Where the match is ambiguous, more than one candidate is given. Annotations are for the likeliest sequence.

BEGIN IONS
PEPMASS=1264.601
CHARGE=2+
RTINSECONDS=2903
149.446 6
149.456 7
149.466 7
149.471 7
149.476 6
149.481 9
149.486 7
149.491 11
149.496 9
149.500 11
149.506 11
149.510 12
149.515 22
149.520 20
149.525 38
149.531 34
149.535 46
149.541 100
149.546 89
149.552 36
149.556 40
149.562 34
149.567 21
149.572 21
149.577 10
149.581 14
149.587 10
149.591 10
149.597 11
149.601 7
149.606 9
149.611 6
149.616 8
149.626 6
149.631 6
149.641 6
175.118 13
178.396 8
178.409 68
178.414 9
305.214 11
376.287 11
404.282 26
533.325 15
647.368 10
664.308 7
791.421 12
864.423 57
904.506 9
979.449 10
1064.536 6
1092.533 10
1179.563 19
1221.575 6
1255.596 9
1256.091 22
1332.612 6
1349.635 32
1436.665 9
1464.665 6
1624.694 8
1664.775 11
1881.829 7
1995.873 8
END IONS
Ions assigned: y1 (175.118); y5 (664.308); y7 (864.423); y8 (979.449); y9 (1092.533); y10 (1221.575); y11 (1349.635); y12 (1464.665); y13 (1624.694); y16 (1881.829); y17 (1995.873); b1 (404.282); b2 (533.325); b3 (647.368); b5 (791.421); b6 (904.506); b7 (1064.536); b8 (1179.563); b10 (1436.665); b12 (1664.775); y11-NH3 (1332.612); a1 (376.287); precursor-H2O^2 (1255.596); precursor-NH3^2 (1256.091); tag ion (305.214)
Putative peptide: [+304.2071]-VENGSLC[+57.0215]DQEIDSIC[+57.0215]SIER (very high)
Modified residues: a TMTpro tag on the N-terminus, carbamidomethylation on C7 and carbamidomethylation on C15
Calculated monoisotopic mass: 2527.1855 Da
Matched intensity: 30%
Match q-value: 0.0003
Protein's organism: Homo sapiens
Residues the ladder does not order: G4-S5, S13-I14, C15-E18

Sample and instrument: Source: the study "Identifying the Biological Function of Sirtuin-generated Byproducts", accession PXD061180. The analysed material came from Homo sapiens. Conditions of this sample: strain: HCT116; material: cell lysate; extract: soluble fraction after 48-58 °C heat gradient; multiplexed treatments: water control, O-acetyl-ADP-ribose, ADP-ribose, nicotinamide, NAD, AMP (1 mM each). Proteins were subjected to digestion with trypsin. Spectra were recorded on Orbitrap Fusion Lumos using HCD fragmentation.